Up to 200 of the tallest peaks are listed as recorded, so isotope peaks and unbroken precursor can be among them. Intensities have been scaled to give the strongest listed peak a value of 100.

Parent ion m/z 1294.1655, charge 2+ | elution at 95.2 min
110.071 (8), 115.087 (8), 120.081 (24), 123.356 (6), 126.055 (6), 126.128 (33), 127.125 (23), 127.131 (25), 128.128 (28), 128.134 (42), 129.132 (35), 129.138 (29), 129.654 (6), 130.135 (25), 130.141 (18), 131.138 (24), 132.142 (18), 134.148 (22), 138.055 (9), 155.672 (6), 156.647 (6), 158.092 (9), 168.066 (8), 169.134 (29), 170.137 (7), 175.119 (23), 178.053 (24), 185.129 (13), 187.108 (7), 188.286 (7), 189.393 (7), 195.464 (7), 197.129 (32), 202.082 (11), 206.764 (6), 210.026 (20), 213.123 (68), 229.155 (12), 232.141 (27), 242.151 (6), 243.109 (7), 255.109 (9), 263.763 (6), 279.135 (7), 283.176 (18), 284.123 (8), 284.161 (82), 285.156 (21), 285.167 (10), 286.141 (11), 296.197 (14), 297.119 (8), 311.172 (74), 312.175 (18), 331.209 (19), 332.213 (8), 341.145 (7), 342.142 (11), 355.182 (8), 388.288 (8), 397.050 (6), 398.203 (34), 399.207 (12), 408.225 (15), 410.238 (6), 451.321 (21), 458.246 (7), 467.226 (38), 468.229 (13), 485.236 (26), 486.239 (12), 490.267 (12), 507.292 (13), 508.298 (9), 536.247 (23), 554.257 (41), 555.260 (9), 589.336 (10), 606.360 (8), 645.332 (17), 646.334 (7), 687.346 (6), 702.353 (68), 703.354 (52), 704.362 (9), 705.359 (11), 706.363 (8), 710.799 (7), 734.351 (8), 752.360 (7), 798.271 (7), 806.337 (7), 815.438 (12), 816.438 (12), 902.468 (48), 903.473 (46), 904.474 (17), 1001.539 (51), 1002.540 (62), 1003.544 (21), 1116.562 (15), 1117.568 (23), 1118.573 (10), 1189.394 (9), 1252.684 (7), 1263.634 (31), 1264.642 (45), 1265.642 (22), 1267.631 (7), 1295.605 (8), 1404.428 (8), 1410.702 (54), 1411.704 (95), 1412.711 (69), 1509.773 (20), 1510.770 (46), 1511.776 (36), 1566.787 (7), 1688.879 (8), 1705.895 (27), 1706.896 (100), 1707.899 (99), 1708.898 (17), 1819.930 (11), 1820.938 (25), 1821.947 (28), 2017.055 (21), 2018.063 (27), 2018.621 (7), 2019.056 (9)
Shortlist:
1) (ac)-AVANSSPVNPVVFFDVSIGGQEVGR (99%)
Theoretical neutral mass: 2586.3078 Da
Backbone bonds with an ion: 18 of 24
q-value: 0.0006
Precursor neutral mass: 2586.316 Da
Marked peaks:
175.119,y1
232.141,y2
331.209,y3
645.332,y6
702.353,y7
815.438,y8
902.468,y9
1001.539,y10
1116.562,y11
1263.634,y12
1410.702,y13
1509.773,y14
1705.895,y16
1819.930,y17
213.123,b2
284.161,b3
398.203,b4
485.236,b5
158.092,y1-NH3
1688.879,y16-NH3
467.226,b5-H2O
554.257,b6-H2O
185.129,a2
169.134,internal-PV-CO
187.108,internal-VS
197.129,internal-PV
202.082,internal-NS
243.109,internal-GGQ
285.156,internal-VAN
286.141,internal-EVG
296.197,internal-PVV
311.172,internal-PVN
408.225,internal-PVNP
410.238,internal-VNPV
507.292,internal-PVNPV
606.360,internal-PVNPVV
705.359,internal-PVVFFD
120.081,Imm-F
126.128,reporter ion
127.125,reporter ion
127.131,reporter ion
128.128,reporter ion
128.134,reporter ion
129.132,reporter ion
129.138,reporter ion
130.135,reporter ion
130.141,reporter ion
131.138,reporter ion
132.142,reporter ion
134.148,reporter ion
170.137,internal-PV-CO 13C
285.167,b3 13C
312.175,internal-PVN 13C
332.213,y3 13C
399.207,b4 13C
468.229,b5-H2O 13C
486.239,b5 13C
508.298,internal-PVNPV 13C
555.260,b6-H2O 13C
646.334,y6 13C
703.354,y7 13C
704.362,y7 13C2
706.363,internal-PVVFFD 13C
816.438,y8 13C
903.473,y9 13C
904.474,y9 13C2
1002.540,y10 13C
1003.544,y10 13C2
1264.642,y12 13C
1265.642,y12 13C2

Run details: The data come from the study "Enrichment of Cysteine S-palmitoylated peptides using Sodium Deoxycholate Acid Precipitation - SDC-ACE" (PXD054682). Species in the dataset: Acyrthosiphon pisum and Mus musculus. The sample: material: tissue membrane protein fraction (pooled TMT mix of six tissues); tmt channels: kidney, heart, brain, liver, brown adipose tissue, white adipose tissue (2 replicates each), tissue mixture; extract: SDC-ACE enriched de-palmitoylated peptides; method: TMTpro labelling, high pH RP fractionation, Orbitrap Exploris 480, HCD; fraction: high pH fraction 04. Proteolysis was carried out with trypsin. Fragment ions were generated by HCD.